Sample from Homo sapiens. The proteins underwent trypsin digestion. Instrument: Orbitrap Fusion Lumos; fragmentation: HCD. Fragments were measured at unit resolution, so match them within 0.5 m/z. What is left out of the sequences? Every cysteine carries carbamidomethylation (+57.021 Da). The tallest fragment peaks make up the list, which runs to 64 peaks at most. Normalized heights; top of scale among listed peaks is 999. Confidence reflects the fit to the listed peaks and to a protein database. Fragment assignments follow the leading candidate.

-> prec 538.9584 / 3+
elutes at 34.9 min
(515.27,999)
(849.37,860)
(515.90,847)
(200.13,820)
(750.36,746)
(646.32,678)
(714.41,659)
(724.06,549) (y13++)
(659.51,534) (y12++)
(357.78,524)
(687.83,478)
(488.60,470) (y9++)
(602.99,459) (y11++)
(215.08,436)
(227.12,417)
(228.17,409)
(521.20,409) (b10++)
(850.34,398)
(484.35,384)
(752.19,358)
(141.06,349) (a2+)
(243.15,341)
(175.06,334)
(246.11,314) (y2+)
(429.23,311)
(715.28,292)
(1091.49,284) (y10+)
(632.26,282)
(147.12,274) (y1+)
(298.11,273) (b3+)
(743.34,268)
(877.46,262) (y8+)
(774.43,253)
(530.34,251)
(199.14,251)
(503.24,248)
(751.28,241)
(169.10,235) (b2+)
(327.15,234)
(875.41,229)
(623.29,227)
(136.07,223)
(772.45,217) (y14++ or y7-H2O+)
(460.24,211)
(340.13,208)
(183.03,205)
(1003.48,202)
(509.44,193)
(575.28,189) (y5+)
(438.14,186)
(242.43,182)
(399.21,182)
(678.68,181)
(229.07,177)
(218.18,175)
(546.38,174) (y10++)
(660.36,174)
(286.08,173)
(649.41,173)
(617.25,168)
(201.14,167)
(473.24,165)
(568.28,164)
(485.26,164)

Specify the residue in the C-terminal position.
Lysine, symbol K.

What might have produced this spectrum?
- APEIIDVSSKAEEVK | confident

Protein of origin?
Titin (TTN, Q8WZ42), residues 9951 to 9965.